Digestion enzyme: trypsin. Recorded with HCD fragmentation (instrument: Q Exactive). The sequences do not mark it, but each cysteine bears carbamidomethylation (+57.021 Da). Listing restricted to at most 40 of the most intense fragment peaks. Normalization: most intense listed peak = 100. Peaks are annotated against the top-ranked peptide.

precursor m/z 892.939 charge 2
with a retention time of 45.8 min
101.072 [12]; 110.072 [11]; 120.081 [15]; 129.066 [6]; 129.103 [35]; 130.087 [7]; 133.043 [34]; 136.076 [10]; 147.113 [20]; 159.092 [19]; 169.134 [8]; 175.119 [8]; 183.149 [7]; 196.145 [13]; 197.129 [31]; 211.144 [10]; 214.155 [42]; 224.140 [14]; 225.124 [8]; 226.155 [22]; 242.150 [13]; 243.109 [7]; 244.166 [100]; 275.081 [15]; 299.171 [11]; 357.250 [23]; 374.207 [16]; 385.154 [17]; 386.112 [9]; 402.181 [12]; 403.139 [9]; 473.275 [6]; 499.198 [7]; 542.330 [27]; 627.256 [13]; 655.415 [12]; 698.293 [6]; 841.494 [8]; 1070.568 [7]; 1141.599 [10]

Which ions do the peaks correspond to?
y1 at 147.113; y2 at 244.166; y3 at 357.250; y5 at 542.330; y6 at 655.415; y7 at 841.494; y9 at 1070.568; y10 at 1141.599; b2 at 242.150; b3 at 402.181; y1-H2O at 129.103; y1-NH3 at 130.087; y2-H2O at 226.155; b2-H2O at 224.140; b2-NH3 at 225.124; b3-NH3 at 385.154; b4-NH3 at 499.198; b5-NH3 at 627.256; b6-NH3 at 698.293; a1 at 101.072; a2 at 214.155; internal LP-CO at 183.149; internal LP at 211.144; internal NQ at 243.109; internal CN at 275.081; internal LGQ at 299.171; internal CNQ at 403.139; Imm-C(cam) at 133.043; Imm-W at 159.092

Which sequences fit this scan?
QLCNQANDWLGQLPK
Assignment confidence: very strong

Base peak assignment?
m/z: 244.166 | Ion: y2 | Description: the last 2 residues (PK), charge 1+

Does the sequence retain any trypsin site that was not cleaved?
No missed cleavages.

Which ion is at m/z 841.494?
The ion y7 gives the peak at m/z 841.494; it corresponds to the last 7 residues (WLGQLPK), charge 1+.

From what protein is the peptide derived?
Dynein heavy chain, cytoplasmic (A0A1I8H0C2), residues 4660 to 4674; number of other genes with the same peptide: 4.